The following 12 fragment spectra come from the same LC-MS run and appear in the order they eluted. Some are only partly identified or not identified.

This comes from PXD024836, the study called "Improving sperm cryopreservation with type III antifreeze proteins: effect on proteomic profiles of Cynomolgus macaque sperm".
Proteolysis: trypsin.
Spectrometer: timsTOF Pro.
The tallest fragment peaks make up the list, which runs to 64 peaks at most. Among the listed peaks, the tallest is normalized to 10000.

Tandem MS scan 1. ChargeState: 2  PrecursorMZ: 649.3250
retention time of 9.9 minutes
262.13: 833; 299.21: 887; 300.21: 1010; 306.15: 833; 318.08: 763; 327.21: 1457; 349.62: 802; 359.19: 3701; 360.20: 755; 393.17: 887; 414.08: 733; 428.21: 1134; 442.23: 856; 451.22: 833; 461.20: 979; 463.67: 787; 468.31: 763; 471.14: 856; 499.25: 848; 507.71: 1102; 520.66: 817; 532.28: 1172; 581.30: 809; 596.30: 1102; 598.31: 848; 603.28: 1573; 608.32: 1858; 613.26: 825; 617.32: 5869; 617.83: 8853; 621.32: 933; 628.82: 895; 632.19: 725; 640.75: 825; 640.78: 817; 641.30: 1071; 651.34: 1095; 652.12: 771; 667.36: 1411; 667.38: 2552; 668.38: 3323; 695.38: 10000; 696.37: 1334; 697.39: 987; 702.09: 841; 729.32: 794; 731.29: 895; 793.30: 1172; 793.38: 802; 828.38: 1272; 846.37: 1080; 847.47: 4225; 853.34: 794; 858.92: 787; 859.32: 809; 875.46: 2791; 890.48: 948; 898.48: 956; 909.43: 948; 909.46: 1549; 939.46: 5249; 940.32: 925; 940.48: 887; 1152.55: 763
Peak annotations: 359.19 is y3; 603.28 is y5; 327.21 is b3; 695.38 is b7; 939.46 is b9; 442.23 is y4-CH4SO; 875.46 is b9-CH4SO; 667.38 is a7; 617.32 is precursor-CH4SO++; 613.26 is int(PDGVPM(+15.99)); 617.83 is precursor-CH4SO++ M+1
Assignment: LGRPDGVPM(+15.99)PDK (40%)

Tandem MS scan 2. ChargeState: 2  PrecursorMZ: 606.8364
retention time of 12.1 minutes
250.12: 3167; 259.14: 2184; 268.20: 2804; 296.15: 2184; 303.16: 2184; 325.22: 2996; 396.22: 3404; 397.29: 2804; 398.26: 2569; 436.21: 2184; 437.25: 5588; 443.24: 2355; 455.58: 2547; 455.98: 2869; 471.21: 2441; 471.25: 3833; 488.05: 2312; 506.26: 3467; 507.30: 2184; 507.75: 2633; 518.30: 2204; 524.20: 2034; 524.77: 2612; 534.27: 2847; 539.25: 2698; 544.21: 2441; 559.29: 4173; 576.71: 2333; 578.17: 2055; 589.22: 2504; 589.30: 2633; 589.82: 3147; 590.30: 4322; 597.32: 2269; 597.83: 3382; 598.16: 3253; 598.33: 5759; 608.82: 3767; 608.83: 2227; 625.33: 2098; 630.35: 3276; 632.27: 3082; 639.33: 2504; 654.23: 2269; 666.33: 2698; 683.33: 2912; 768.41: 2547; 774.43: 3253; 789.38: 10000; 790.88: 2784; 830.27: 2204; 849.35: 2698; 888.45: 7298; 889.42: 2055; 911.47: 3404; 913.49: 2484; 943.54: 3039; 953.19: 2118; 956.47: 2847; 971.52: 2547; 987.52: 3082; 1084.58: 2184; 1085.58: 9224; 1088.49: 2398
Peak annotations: 589.30 is y5; 789.38 is y7; 888.45 is y8; 987.52 is y9; 1084.58 is y10; 325.22 is b3; 436.21 is y8-NH3++; 534.27 is y10-NH3++; 597.83 is precursor-H2O++; 598.33 is precursor-NH3++
Assignment: KPVVAEFHGTK (95%)
Formula: C56H89N15O15
Intensity explained: 21%
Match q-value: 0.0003

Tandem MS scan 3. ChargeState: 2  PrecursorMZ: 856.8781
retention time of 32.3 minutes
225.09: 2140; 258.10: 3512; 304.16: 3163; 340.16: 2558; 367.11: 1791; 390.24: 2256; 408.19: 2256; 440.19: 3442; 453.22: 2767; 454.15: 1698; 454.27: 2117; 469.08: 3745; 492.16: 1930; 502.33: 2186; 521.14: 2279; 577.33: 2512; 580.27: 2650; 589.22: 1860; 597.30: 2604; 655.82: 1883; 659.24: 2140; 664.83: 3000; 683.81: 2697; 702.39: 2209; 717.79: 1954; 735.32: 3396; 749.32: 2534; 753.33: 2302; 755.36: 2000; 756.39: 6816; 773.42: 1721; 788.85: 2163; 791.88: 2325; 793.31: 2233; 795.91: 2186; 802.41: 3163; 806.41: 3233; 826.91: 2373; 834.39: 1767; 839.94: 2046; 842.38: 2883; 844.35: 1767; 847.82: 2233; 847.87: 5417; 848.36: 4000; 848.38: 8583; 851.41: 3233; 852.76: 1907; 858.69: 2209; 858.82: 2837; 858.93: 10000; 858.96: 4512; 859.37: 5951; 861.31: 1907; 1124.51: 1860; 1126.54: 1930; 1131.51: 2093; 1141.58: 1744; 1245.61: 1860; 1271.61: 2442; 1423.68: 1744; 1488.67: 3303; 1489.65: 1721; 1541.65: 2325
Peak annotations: 502.33 is y4; 1271.61 is y10; 664.83 is y11++; 1488.67 is y12; 225.09 is b2; 589.22 is b5; 655.82 is y11-H2O++; 847.87 is precursor-H2O++; 848.38 is precursor-NH3++
Assignment: HSC(+57.02)GFSYEQDLTLR (60%)

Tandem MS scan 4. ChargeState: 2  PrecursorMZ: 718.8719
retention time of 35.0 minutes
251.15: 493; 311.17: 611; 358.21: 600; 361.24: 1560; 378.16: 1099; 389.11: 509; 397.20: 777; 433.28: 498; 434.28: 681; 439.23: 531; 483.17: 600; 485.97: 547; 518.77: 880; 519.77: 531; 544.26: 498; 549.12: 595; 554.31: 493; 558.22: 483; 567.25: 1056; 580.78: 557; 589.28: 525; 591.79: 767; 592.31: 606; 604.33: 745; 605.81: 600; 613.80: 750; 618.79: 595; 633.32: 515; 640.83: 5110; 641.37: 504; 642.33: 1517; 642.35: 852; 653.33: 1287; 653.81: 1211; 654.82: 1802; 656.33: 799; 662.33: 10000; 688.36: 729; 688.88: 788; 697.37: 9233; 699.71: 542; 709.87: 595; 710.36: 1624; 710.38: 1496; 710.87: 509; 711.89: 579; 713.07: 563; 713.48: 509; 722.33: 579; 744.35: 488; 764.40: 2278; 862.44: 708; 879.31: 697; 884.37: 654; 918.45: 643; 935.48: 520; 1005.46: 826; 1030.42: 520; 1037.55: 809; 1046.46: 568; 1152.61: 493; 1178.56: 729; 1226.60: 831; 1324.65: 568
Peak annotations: 361.24 is y3; 764.40 is y7; 935.48 is y8; 1226.60 is y11; 613.80 is y11++; 662.33 is y12++; 358.21 is b3; 1005.46 is b9; 589.28 is b11++; 918.45 is y8-NH3; 653.33 is y12-H2O++; 653.81 is y12-NH3++; 656.33 is b6-NH3; 580.78 is b11-NH3++; 709.87 is precursor-H2O++; 710.36 is precursor-NH3++
Assignment: IPFGSK(+43.01)SNMATLK (85%)
Formula: C63H105N17O19S
Intensity explained: 35%
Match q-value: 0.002

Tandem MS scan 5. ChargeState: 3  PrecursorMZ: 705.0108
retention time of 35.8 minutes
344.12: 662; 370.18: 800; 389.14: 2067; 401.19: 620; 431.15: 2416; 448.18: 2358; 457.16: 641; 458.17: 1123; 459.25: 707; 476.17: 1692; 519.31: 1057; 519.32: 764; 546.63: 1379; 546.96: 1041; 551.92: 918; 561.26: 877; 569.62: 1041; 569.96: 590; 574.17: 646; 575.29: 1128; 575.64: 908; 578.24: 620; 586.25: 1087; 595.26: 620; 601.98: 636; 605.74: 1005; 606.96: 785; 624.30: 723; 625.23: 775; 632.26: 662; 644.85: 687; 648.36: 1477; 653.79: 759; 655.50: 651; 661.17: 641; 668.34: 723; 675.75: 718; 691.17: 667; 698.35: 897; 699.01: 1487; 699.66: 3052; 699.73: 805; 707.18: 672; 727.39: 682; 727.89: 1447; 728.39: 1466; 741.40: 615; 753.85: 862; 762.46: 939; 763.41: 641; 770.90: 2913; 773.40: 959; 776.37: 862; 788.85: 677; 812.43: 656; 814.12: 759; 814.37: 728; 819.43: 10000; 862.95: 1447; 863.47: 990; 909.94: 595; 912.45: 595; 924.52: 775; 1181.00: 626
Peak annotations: 519.32 is y4; 648.36 is y5; 924.52 is y7; 727.39 is y11++; 770.90 is y12++; 819.43 is y13++; 862.95 is y14++; 389.14 is b3; 476.17 is b4; 595.26 is b10++; 644.85 is y10-H2O++; 458.17 is b4-H2O; 586.25 is b10-H2O++; 788.85 is b13-H2O++; 448.18 is a4; 699.01 is precursor-H2O+++
Assignment: (-18.01)-EYNSPSFRPEYIEFKPK (35%)

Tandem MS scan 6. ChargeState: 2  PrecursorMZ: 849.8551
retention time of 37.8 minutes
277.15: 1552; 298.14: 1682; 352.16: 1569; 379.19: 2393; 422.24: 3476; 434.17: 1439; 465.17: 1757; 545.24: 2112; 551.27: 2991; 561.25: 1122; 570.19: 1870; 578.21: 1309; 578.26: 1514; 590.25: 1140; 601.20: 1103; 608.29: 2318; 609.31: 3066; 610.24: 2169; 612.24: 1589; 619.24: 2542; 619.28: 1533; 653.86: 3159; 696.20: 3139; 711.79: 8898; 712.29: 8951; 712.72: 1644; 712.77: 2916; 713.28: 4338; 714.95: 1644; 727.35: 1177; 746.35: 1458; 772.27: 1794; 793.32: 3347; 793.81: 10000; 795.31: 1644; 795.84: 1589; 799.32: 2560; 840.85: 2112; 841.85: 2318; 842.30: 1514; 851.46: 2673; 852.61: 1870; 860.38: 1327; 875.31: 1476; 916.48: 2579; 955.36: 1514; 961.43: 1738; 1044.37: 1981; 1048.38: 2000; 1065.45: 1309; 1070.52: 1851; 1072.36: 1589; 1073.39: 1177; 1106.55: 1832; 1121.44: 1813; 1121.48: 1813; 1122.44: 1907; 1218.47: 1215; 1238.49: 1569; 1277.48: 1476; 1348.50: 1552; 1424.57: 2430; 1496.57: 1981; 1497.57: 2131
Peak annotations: 422.24 is y4; 551.27 is y5; 608.29 is y6; 860.38 is y8; 961.43 is y9; 1121.48 is y10; 711.79 is y12++; 793.32 is y13++; 277.15 is b2; 578.26 is b4; 1277.48 is b10; 1348.50 is b11; 727.35 is y7-H2O; 1218.47 is y11-H2O; 1073.39 is b8-H2O; 840.85 is precursor-H2O++; 465.17 is int(YWD); 712.29 is y12++ M+1
Assignment: IYWDC(+57.02)TDHGEAFGK (99%)
Formula: C76H103N19O24S
Intensity explained: 33%
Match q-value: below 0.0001

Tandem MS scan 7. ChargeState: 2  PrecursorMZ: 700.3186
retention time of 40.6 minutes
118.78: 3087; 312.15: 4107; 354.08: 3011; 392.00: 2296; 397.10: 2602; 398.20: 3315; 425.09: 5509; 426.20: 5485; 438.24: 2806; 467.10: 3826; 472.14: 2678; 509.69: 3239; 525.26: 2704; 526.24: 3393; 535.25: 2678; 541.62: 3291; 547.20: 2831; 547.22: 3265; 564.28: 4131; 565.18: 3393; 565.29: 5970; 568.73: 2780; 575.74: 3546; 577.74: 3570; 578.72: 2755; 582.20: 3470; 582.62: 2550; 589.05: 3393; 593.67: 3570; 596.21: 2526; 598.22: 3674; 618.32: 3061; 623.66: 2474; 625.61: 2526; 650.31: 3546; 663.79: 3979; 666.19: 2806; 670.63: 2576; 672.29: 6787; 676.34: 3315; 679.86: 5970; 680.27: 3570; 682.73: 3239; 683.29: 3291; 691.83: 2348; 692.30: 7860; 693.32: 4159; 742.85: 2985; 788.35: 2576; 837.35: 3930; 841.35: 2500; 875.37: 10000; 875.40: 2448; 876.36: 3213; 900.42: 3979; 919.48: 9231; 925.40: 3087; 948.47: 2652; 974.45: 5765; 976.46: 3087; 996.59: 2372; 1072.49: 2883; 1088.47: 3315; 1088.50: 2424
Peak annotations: 788.35 is y7; 875.40 is y8; 974.45 is y9; 1088.50 is y10; 312.15 is b3; 426.20 is b4; 525.26 is b5
Assignment: PDVNVSWDGEGPK (50%)

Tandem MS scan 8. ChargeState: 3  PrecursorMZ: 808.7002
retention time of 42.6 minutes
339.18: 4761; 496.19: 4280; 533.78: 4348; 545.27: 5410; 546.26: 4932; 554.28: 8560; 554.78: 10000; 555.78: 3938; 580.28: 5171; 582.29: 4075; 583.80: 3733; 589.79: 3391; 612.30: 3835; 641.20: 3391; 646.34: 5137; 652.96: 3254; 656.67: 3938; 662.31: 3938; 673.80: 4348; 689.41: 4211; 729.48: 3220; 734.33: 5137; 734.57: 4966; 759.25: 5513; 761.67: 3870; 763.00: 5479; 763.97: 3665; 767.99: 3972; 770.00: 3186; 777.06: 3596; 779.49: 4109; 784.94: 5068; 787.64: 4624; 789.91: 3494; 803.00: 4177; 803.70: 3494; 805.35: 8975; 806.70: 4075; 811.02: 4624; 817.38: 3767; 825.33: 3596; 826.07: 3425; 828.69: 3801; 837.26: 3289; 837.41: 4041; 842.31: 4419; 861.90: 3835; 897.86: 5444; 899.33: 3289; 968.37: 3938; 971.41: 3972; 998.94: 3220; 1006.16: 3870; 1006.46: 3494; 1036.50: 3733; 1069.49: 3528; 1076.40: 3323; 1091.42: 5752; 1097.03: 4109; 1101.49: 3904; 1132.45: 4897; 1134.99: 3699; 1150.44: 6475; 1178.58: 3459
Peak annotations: 1076.40 is y8; 1036.50 is b11; 554.28 is b12++; 1178.58 is b13; 589.79 is b13++; 646.34 is b14++; 861.90 is b18++; 545.27 is b12-H2O++; 554.78 is b12++ M+1
Assignment: SHTVAAQGGINAALGNMEEDN(-17.03)WR (20%) / SHTVAAQGGINAALGN(-17.03)MEEDNWR (15%)
Same sequence; the site is what is uncertain.

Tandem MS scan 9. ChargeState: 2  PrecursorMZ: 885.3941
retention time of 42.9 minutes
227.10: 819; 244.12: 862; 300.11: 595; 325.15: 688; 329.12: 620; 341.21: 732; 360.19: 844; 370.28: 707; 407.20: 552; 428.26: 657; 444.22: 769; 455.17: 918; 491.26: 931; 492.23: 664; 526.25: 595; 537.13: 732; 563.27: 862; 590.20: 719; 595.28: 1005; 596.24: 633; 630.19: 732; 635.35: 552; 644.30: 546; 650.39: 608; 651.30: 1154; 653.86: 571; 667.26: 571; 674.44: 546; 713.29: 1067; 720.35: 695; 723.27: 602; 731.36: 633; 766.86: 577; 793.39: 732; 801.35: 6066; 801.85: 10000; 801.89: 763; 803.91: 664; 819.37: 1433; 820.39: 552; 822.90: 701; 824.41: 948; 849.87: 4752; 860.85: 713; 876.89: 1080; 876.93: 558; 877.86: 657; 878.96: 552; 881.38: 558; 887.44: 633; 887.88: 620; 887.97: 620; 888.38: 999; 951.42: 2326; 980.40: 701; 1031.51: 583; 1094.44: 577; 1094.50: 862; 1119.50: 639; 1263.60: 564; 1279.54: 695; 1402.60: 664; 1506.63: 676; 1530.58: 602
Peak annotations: 491.26 is y4; 651.30 is y5; 819.37 is y7; 1094.44 is y9; 801.35 is y14++; 849.87 is y15++; 563.27 is b6; 951.42 is b9; 1119.50 is b11; 1279.54 is b12; 876.89 is precursor-NH3++; 526.25 is int(PEALD); 801.85 is y14++ M+1
Assignment: APPPEALDC(+57.02)PAC(+57.02)C(+57.02)LAK (65%)

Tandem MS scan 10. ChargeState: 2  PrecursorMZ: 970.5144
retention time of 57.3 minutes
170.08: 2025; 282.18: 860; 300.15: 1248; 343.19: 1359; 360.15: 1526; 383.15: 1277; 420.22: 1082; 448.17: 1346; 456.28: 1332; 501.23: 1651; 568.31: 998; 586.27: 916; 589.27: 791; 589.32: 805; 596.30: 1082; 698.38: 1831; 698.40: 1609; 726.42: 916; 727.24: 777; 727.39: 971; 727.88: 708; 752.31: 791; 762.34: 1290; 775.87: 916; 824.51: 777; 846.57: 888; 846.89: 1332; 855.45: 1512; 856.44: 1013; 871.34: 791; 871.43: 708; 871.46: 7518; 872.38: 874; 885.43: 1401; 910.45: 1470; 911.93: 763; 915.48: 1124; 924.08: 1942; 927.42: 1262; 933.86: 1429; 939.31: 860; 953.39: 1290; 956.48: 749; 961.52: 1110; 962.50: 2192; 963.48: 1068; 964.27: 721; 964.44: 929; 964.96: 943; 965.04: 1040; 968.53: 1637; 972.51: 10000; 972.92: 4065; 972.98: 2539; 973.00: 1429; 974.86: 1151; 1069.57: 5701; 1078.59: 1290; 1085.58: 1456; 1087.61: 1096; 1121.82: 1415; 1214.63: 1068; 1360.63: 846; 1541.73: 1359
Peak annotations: 589.32 is y5; 871.46 is y8; 972.51 is y9; 1085.58 is y10; 1214.63 is y11; 855.45 is b8; 968.53 is b9; 1069.57 is b10; 961.52 is precursor-H2O++; 300.15 is int(GEL); 343.19 is int(GTLA); 568.31 is int(PQGTLA)
Assignment: LAGELELELTPQGTLAER (60%)

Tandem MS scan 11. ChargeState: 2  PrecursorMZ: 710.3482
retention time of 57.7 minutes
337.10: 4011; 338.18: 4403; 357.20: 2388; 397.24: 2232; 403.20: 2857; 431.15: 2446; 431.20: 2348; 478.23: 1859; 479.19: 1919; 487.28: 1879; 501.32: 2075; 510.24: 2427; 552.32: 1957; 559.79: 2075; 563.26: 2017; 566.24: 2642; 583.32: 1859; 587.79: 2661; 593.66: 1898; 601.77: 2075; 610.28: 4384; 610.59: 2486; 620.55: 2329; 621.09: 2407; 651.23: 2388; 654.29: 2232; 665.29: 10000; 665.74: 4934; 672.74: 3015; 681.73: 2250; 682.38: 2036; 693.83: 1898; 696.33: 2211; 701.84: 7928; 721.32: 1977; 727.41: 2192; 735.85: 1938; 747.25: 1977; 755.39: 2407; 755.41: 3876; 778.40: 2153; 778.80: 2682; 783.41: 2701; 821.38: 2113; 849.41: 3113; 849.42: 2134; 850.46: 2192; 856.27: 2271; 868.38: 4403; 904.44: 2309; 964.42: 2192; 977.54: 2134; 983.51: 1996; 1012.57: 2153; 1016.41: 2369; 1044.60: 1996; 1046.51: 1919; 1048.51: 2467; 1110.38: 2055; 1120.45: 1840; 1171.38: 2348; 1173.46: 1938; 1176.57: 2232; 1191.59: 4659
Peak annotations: 479.19 is y4; 566.24 is y5; 665.29 is y6; 778.40 is y7; 849.42 is y8; 1048.51 is y10; 755.41 is b8; 727.41 is a8; 701.84 is precursor-NH3++
Assignment: TQAAAQALVSSGC(+57.02)R (45%)

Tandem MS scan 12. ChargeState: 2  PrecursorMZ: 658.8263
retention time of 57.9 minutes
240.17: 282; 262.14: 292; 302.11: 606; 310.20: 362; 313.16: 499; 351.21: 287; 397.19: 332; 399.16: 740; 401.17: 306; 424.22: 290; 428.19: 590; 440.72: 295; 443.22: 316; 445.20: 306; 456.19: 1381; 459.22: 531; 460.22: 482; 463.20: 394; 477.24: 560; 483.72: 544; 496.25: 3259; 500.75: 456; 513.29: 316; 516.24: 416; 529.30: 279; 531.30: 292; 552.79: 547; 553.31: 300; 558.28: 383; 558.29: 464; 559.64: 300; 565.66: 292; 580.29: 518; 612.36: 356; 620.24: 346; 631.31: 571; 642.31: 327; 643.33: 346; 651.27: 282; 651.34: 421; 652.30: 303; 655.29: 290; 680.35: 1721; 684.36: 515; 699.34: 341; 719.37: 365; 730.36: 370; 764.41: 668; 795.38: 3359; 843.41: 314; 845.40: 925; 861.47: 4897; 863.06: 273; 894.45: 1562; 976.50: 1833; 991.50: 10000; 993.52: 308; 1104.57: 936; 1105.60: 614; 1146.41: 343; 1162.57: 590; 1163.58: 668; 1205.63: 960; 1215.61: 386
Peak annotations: 351.21 is y3; 580.29 is y6; 651.34 is y7; 764.41 is y8; 861.47 is y9; 976.50 is y10; 1162.57 is y11; 456.19 is b4; 313.16 is a3; 428.19 is a4; 1163.58 is y11 M+1
Assignment: GPWDPLASAAGFK (85%)
Formula: C62H89N15O17
Intensity explained: 24%
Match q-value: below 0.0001